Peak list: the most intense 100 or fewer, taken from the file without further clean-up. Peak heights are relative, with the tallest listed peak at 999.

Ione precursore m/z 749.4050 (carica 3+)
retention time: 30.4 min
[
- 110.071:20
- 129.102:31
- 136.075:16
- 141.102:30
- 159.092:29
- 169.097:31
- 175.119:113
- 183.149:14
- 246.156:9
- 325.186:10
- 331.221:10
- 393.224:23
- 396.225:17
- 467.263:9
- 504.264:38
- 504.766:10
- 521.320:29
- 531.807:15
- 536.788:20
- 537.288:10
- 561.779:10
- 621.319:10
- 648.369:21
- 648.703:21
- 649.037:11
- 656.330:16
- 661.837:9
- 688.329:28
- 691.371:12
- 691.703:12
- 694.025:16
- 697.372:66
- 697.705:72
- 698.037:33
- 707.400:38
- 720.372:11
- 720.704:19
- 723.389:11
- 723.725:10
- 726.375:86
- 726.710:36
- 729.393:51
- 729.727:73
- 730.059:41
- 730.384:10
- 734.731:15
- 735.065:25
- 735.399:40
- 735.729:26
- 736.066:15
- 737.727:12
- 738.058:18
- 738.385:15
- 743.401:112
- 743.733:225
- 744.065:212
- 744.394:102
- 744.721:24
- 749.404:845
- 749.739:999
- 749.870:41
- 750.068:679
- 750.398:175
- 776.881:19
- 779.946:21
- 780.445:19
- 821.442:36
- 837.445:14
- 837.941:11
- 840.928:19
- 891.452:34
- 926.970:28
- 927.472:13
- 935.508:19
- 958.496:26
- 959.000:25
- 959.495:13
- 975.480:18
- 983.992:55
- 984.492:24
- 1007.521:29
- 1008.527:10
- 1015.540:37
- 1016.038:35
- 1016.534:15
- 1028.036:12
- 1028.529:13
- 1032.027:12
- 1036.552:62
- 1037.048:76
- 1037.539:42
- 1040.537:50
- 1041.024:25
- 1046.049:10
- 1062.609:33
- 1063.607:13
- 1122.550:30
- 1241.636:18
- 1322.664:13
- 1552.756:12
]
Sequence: TSDRIDFVGGIRGLGELERR
Certainty: 0.90
Other contenders: none
PTMs: none; Formula: C95H160N32O31; Calculated monoisotopic mass: 2245.1927 Da; Precursor mass error: +0.2 ppm; Bond coverage: 4 of 19; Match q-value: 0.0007; Protein: DUF1015 domain-containing protein (Amuc_0704, B2UQ06); Taxon: Akkermansia muciniphila; Order not shown by the fragments: T1-D6, F7-E16, L17-E18
Explained peaks: 175.119 y1, 331.221 y2, 648.369 y12-NH3(2+), 688.329 b6, 735.399 b14-H2O(2+), 743.401 prec-H2O(3+), 743.733 prec-NH3(3+), 744.065 prec-NH3(3+) isotope, 744.394 prec-NH3(3+) 2nd isotope, 749.404 prec(3+), 749.739 prec(3+) isotope, 750.068 prec(3+) 2nd isotope, 750.398 prec(3+) 3rd isotope, 779.946 y14(2+), 780.445 y14(2+) isotope, 837.445 b16(2+), 837.941 b16(2+) isotope, 958.496 b18(2+), 959.000 b18(2+) isotope, 959.495 b18(2+) 2nd isotope, 1028.036 b19-NH3(2+), 1028.529 b19-NH3(2+) isotope, 1036.552 b19(2+), 1037.048 b19(2+) isotope

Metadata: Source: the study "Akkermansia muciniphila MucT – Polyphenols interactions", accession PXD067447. Sample origin: Akkermansia muciniphila ATCC BAA-835. The sample: strain: MucT (ATCC BAA-835); material: cells; medium: basal medium; treatment: vehicle control; time: 12 h. Enzyme: trypsin. MS/MS on Orbitrap Exploris 480, fragmentation by HCD.